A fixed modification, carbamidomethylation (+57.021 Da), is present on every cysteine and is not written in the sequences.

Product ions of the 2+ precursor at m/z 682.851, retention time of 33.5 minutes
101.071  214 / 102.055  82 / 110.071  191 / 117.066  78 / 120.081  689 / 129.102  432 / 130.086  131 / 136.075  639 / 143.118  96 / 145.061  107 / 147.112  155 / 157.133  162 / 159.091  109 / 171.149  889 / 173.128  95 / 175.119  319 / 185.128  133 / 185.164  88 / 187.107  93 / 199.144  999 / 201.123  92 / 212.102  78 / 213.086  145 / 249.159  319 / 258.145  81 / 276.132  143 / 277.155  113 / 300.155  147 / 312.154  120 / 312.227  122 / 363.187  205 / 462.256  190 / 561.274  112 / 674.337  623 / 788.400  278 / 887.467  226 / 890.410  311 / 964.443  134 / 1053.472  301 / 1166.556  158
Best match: VVIYSEPDVSEK
Chance of being right: 99%
Elemental formula: C61H97N13O22
Matched intensity: 64%
Taxon: Homo sapiens
Observed mass: 1363.687 Da
Fragment annotation: 147.112 = y1, 363.187 = y3, 462.256 = y4, 674.337 = y6, 890.410 = y8, 1053.472 = y9, 1166.556 = y10, 199.144 = b2, 312.227 = b3, 129.102 = y1-H2O, 130.086 = y1-NH3, 258.145 = y2-H2O, 171.149 = a2, 187.107 = int. VS, 213.086 = int. PD, 249.159 = int. IY-CO, 277.155 = int. IY, 312.154 = int. PDV, 102.055 = imm(E), 136.075 = imm(Y)

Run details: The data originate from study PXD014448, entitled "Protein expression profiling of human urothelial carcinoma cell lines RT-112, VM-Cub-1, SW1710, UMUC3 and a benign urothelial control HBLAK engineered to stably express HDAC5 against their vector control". The sample was sourced from Homo sapiens. Experimental condition: strain: SW1710; material: cultured cells; genotype: HDAC5 overexpression (lentiviral); health: urothelial carcinoma; medium: DMEM GlutaMAX with 10% fetal calf serum. Proteins were subjected to digestion with trypsin. Tandem mass spectra were obtained on Q Exactive by means of HCD fragmentation.